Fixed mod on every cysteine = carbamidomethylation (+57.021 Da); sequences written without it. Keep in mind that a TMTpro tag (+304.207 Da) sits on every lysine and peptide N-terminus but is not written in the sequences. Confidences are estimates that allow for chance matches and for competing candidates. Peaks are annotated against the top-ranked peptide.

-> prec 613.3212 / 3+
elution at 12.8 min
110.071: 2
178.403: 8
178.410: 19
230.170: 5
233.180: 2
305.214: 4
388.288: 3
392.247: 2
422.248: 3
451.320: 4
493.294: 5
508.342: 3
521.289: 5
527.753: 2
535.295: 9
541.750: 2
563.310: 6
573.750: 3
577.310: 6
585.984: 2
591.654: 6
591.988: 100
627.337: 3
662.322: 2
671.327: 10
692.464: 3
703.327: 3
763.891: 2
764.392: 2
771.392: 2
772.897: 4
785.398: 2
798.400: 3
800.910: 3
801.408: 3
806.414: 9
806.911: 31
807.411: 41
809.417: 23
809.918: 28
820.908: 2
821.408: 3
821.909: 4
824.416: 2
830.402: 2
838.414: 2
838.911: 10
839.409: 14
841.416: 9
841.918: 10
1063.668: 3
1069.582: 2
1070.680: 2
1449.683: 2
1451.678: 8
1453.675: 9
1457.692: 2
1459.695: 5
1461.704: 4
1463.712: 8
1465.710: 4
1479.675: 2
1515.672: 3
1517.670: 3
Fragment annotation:
- y1 +K, 451.320
- y3 +LQ, 692.464
- y4++ +E(na), 422.248
- y6 +PE, 1069.582
- y6++, 535.295
- b1 +S, 392.247
- b2 +E, 521.289
- y7-NH3++, 577.310
- a2, 493.294
- precursor-CH4SO+++, 591.988
- cleaved tag, 305.214
Leading candidate: SEM(ox)TPEELQK with a sodium ion in place of a proton (+21.982 Da) (unlocalised)
Confidence: 40%
Lower-ranked matches: something else (prob. 60%)

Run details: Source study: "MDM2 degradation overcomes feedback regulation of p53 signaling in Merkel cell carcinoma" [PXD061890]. The sample was taken from Homo sapiens. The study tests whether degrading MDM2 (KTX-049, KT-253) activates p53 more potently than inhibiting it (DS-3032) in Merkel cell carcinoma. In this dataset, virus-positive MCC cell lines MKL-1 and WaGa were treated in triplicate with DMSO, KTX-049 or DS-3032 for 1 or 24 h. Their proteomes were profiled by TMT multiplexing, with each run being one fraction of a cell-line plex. Digest: trypsin. Instrument: Orbitrap Fusion Lumos (fragmentation by HCD).